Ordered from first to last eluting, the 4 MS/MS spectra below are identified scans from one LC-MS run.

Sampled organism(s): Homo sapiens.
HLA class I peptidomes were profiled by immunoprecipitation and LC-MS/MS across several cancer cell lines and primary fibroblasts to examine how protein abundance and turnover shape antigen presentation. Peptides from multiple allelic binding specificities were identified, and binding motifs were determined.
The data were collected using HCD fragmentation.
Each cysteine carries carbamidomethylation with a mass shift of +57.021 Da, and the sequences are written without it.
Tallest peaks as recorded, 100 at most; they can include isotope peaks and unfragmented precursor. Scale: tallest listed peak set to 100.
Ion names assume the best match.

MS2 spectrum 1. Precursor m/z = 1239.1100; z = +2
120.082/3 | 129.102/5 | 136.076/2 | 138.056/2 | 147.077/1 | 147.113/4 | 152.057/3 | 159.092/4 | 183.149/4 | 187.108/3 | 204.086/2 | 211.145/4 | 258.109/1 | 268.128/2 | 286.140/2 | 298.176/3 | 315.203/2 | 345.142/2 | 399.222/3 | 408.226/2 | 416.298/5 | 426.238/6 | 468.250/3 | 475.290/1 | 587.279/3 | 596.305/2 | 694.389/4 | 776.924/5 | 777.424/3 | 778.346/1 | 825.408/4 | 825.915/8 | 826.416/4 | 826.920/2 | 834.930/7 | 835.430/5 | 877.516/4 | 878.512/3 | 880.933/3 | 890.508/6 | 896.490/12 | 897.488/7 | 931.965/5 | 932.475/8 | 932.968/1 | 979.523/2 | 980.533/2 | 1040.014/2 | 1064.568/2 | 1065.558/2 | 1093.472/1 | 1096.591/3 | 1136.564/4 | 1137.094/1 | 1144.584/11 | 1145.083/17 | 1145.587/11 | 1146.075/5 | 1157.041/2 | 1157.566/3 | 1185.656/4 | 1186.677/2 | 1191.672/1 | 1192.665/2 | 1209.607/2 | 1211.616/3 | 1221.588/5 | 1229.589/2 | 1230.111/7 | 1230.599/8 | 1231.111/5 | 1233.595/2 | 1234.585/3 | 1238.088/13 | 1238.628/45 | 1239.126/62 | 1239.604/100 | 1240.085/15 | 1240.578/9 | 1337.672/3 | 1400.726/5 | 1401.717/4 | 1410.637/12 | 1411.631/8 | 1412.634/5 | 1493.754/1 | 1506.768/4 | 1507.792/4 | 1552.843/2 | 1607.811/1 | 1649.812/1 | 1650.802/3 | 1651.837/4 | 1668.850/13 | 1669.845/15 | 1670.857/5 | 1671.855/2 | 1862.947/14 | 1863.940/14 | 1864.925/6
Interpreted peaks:
- y1 +K, 147.11
- y3 +RL, 416.30
- y5 +YD, 694.39
- y8 +GLD, 979.52
- y10 +TE, 1209.61
- y11 +Q, 1337.67
- y13 +GV, 1493.75
- y14 +N, 1607.81
- y17 +PSA, 1862.95
- y17++, 931.97
- y21++, 1144.58
- b3 +STP, 286.14
- b4 +L, 399.22
- y1-H2O, 129.10
- b3-H2O, 268.13
- b5-H2O, 468.25
- b6-H2O, 596.31
- b17-H2O, 1649.81
- b17-NH3, 1650.80
- b22-NH3++, 1157.04
- precursor-NH3++, 1230.11
- precursor++, 1238.63
- int. PLS, 298.18
- int. PLSQ, 426.24
- imm. Y, 136.08
- y8 M+1, 980.53
- y21++ M+1, 1145.08
- y21++ M+2, 1145.59
- precursor++ M+1, 1239.13
- y17 M+1, 1863.94
Candidate: STPLSQPSANGVQTEGLDYDRLK with an M+1 precursor (90%)
Explained intensity: 38%

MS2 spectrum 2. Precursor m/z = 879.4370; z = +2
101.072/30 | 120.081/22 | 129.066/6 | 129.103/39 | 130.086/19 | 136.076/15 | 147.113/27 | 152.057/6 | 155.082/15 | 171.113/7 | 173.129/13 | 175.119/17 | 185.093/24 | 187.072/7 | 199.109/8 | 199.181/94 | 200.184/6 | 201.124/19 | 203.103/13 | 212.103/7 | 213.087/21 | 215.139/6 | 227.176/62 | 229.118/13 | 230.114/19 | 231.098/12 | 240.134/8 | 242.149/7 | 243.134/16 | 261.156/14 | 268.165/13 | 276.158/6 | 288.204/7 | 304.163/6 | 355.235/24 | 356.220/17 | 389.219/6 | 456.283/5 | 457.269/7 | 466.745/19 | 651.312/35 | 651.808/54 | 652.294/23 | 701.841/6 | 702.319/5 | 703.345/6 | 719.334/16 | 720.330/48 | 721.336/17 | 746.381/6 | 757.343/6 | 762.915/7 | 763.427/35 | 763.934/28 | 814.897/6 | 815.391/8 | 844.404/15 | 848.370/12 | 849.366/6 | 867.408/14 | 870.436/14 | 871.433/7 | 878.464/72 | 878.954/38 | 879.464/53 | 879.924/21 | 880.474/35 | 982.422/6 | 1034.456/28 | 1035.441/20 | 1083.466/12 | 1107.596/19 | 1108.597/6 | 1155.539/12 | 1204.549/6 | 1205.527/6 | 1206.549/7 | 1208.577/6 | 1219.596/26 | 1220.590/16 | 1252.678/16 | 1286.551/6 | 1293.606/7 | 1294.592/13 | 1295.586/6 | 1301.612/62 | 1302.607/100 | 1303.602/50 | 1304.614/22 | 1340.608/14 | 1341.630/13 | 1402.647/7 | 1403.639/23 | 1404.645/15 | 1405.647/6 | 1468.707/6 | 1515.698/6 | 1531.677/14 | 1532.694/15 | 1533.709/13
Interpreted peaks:
- y1 +K, 147.11
- y2 +N, 261.16
- y3 +Q, 389.22
- y6 +SEN, 719.33
- y7 +E, 848.37
- y8 +W, 1034.46
- y10 +GL, 1204.55
- y11 +P, 1301.61
- y11++, 651.31
- y12 +T, 1402.65
- y12++, 701.84
- b2 +II, 227.18
- b3 +Q(deam), 356.22
- b4 +T, 457.27
- y1-H2O, 129.10
- y1-NH3, 130.09
- y6-NH3, 702.32
- y13-H2O++, 757.34
- a2, 199.18
- precursor-H2O++, 870.44
- int. PGL, 268.17
- imm. Q, 101.07
- a2 M+1, 200.18
- y11++ M+1, 651.81
- y7 M+1, 849.37
Candidate: IIQ(deam)TPGLWESENQNK (90%) or IIQTPGLWESENQNK with an M+1 precursor (5%)
A deamidated peptide is hard to tell from a heavier isotope of the unmodified one.
Precursor mass error: -2.1 ppm
Explained intensity: 32%

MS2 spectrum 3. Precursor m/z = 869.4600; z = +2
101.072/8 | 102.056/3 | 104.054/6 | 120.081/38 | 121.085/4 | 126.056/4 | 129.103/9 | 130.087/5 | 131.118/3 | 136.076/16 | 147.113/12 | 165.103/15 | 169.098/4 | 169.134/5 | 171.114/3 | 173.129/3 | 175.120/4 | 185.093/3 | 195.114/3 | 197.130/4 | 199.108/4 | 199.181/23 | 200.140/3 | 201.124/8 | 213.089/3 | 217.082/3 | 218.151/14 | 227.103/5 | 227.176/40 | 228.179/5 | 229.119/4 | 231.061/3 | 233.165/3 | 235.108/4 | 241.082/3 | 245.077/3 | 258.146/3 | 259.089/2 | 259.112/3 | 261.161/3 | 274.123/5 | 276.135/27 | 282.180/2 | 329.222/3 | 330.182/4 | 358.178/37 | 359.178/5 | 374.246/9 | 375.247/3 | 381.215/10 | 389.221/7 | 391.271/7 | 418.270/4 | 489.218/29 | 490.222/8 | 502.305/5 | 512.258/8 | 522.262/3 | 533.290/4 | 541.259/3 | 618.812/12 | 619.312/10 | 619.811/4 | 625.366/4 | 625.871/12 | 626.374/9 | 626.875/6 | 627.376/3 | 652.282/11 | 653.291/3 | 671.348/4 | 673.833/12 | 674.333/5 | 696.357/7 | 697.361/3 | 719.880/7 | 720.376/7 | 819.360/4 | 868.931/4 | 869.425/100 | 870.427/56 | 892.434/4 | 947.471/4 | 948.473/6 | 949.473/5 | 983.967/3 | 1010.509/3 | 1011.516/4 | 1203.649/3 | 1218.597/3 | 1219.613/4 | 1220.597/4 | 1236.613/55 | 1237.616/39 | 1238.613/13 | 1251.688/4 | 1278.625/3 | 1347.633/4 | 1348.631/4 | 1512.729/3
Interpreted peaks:
- y1 +K, 147.11
- y2 +A, 218.15
- y4 +SL, 418.27
- y5 +D, 533.29
- y6 +Y, 696.36
- y9 +TNV, 1010.51
- y11 +PQ(deam), 1236.61
- y11++, 618.81
- b2 +IL, 227.18
- b3 +F, 374.25
- b4 +Q, 502.31
- y1-H2O, 129.10
- y1-NH3, 130.09
- y2-H2O, 200.14
- y2-NH3, 201.12
- y8-NH3, 892.43
- y11-H2O, 1218.60
- y12-NH3, 1347.63
- y12-H2O++, 673.83
- a2, 199.18
- int. PQ(deam)-CO, 199.11
- int. PQ(deam), 227.10
- int. LF-CO, 233.17
- int. LF, 261.16
- int. FQ, 276.14
- int. LFQ, 389.22
- imm. Q, 101.07
- imm. F, 120.08
- imm. Y, 136.08
- imm. F M+1, 121.09
- b2 M+1, 228.18
- b3 M+1, 375.25
- y11++ M+1, 619.31
- y11++ M+2, 619.81
- y12-H2O++ M+1, 674.33
- y6 M+1, 697.36
- y9 M+1, 1011.52
- y11 M+1, 1237.62
- y11 M+2, 1238.61
- y12-NH3 M+1, 1348.63
Candidate: ILFQPQ(deam)TNVYDSLAK (90%) or ILFQPQTN(deam)VYDSLAK (5%)
Too few site-determining ions to place the modification firmly.
Precursor mass error: +4.0 ppm
Explained intensity: 48%

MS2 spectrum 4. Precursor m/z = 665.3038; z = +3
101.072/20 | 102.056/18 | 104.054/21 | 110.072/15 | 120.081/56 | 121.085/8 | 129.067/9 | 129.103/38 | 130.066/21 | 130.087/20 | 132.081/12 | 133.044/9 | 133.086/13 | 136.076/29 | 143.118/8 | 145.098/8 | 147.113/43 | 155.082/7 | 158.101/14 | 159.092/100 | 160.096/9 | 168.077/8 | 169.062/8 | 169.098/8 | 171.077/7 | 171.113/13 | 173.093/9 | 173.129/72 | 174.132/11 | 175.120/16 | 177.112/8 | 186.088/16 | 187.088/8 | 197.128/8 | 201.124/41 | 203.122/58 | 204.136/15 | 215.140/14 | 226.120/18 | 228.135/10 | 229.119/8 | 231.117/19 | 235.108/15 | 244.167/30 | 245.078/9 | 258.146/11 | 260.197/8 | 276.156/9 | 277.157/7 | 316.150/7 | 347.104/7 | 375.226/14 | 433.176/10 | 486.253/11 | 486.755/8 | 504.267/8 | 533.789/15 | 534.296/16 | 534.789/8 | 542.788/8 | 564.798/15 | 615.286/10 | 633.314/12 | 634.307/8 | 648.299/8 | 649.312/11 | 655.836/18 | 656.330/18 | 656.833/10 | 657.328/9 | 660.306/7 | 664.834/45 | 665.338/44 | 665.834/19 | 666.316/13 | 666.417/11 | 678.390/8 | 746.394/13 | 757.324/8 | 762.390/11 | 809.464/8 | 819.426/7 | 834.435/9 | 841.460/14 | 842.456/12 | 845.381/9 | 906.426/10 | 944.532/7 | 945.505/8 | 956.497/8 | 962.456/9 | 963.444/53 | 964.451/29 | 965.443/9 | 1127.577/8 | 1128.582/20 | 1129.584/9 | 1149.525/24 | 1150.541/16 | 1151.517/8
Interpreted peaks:
- y1 +K, 147.11
- y2 +E, 276.16
- y3 +V, 375.23
- y4 +Q(deam), 504.27
- y5 +E, 633.31
- y6 +L, 746.39
- y7 +C, 906.43
- y8 +G, 963.44
- y9 +W, 1149.53
- b2 +MV, 231.12
- b4 +SD, 433.18
- b6 +IN, 660.31
- b8 +NA, 845.38
- y1-H2O, 129.10
- y1-NH3, 130.09
- y2-H2O, 258.15
- y2-NH3++, 130.07
- y4-H2O, 486.25
- b7-NH3, 757.32
- a2, 203.12
- int. SDI, 316.15
- imm. E, 102.06
- imm. M, 104.05
- imm. C(cam), 133.04
- imm. W, 159.09
- imm. W M+1, 160.10
- y8 M+1, 964.45
Candidate: MVSDINNAWGCLEQ(deam)VEK (99%)
Precursor mass error: -1.3 ppm
Explained intensity: 36%